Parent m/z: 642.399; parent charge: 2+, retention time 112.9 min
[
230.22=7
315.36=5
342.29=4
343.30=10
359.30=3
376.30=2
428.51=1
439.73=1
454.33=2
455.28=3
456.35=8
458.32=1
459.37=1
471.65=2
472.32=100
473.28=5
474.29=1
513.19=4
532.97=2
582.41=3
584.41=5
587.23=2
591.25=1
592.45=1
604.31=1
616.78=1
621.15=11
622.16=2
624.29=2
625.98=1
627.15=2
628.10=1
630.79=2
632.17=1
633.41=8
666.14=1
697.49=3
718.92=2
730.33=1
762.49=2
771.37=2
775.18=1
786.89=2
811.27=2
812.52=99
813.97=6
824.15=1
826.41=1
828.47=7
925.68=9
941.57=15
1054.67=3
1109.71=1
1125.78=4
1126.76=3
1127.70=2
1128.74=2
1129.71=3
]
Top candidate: (tmt)-IIGAIDLPSR
Estimated probability: 0.99
Theoretical neutral mass: 1282.7812 Da
Explained intensity: 75%
Bonds covered: 6 of 9
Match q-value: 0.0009
Protein match: NAD(P) transhydrogenase, mitochondrial (PAPYR_8461, B0F474)
Location: 850-859
Protein's organism: Paratrimastix pyriformis
Specificity: one end was not made by the enzyme
Residues whose order the peaks leave open: G3-A4, P8-R10
Fragment matches: 315.36: a1; 343.30: b1; 359.30: y3; 454.33: y4-H2O; 455.28: y4-NH3; 456.35: b2; 472.32: y4; 473.28: y4 isotope; 584.41: b4; 587.23: y5; 633.41: precursor-H2O 2+; 697.49: b5; 812.52: b6; 828.47: y8; 925.68: b7; 941.57: y9

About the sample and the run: The origin of the sample is Paratrimastix pyriformis. Recorded for this sample: material: cells; tmt channels: differential centrifugation subcellular fractions (LOPIT). Enzyme used for proteolysis: trypsin. Measured on Orbitrap Fusion (CID). Fragment m/z values are accurate only to about 0.5.